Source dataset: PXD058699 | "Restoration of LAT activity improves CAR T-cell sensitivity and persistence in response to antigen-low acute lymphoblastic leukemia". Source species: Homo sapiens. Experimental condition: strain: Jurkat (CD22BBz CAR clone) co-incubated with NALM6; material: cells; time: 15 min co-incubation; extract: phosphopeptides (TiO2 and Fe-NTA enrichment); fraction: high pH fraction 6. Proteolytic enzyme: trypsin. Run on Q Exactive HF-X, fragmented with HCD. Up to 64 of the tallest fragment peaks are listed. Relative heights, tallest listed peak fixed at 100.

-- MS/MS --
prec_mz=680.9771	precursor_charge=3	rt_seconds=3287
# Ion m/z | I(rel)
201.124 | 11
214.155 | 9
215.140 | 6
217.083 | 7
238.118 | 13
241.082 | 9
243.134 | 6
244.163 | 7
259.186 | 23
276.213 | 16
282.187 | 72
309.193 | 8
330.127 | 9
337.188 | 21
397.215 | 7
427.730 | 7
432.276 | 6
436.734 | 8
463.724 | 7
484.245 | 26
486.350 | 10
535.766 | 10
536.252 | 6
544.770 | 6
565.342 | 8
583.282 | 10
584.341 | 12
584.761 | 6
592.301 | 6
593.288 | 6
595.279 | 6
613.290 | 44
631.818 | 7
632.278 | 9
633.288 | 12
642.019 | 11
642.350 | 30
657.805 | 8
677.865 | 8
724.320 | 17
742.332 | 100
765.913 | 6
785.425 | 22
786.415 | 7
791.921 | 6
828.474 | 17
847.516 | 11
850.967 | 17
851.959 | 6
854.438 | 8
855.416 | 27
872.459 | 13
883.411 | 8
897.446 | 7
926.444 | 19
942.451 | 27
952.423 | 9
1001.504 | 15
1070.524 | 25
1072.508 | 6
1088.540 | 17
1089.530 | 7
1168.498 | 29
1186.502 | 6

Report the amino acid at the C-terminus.
That is arginine (R).

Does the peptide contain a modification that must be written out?
Yep: a heavy SILAC label on R2, phosphorylation on S5 and a heavy SILAC label on R17.

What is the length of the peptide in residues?
Peptide length = 17 residues.

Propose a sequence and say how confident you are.
LR(+6)PIS(ph)DDSESIEESDTR(+6)
Estimated confidence: 98%
Could also be: none found

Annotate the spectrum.
201.124 is SI internal; 215.140 is IE-CO internal; 217.083 is SE internal; 243.134 is IE internal; 259.186 is b2-NH3+; 276.213 is b2+; 282.187 is y2+; 397.215 is y3+; 436.734 is b8-H3PO4++; 484.245 is y4+; 486.350 is b4+; 536.252 is y9++; 544.770 is b10-H3PO4++; 595.279 is y5-H2O+; 613.290 is y5+; 724.320 is y6-H2O+; 742.332 is y6+; 785.425 is b7-H3PO4+; 855.416 is y7+; 872.459 is b8-H3PO4+; 883.411 is b7+; 942.451 is y8+; 952.423 is b8-H2O+; 1001.504 is b9-H3PO4+; 1088.540 is b10-H3PO4+; 1168.498 is b10-H2O+; 1186.502 is b10+

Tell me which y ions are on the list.
y2, y3, y4, y5, y6, y7, y8 and y9.

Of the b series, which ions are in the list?
b2, b4, b7 and b10.